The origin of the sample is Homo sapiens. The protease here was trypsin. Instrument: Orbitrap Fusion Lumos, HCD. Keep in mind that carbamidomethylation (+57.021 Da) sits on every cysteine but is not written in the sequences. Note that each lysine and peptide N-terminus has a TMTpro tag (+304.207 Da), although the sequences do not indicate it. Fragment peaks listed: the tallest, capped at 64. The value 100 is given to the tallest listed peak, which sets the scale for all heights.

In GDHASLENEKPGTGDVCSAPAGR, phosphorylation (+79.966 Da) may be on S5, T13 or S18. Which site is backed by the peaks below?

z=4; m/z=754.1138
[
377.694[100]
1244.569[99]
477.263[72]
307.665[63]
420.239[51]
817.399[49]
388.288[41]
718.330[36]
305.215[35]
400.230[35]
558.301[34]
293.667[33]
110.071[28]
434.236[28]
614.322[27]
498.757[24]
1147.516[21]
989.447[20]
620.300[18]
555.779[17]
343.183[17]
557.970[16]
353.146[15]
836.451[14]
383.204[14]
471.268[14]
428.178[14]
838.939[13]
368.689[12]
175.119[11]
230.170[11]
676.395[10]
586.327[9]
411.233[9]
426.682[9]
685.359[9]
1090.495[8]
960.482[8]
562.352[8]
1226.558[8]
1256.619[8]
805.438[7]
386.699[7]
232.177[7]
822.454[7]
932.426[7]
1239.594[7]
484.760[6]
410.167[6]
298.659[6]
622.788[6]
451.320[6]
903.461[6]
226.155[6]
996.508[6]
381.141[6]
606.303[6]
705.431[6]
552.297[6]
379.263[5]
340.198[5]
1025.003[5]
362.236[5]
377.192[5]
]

The ion evidence from y14++ at 838.939, y12 at 1147.516 and y13 at 1244.569 matches a modified S5 and not a modification on T13. ion(s): y7 at 718.330, y8 at 817.399 and y13 at 1244.569 | fits: S5 | does not fit: S18. Assigned site S5: GDHAS[Phospho]LENEKPGTGDVCSAPAGR.

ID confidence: 0.99
Fragment annotation:
immonium H 110.071
y1 175.119
b3-H2O++ 298.659
cleaved tag 305.215
b3++ 307.665
b4++ 343.183
b1 362.236
b5-H3PO4++ 377.694
y4-NH3 383.204
y4 400.230
b5++ 426.682
int. PGTGD 428.178
b6-H3PO4++ 434.236
y5 471.268
b2 477.263
b7-H3PO4++ 498.757
b8-H3PO4++ 555.779
y6 558.301
int. EK 562.352
a3 586.327
b3 614.322
b9-H3PO4++ 620.300
y13++ 622.788
int. NEK 676.395
b4 685.359
y7 718.330
int. ENEK 805.438
y8 817.399
b10-H3PO4++ 836.451
y14++ 838.939
y15++ 903.461
y9 932.426
y16++ 960.482
y10 989.447
b7-H3PO4 996.508
y17++ 1025.003
y11 1090.495
y12 1147.516
y13-H2O 1226.558
b9-H3PO4 1239.594
y13 1244.569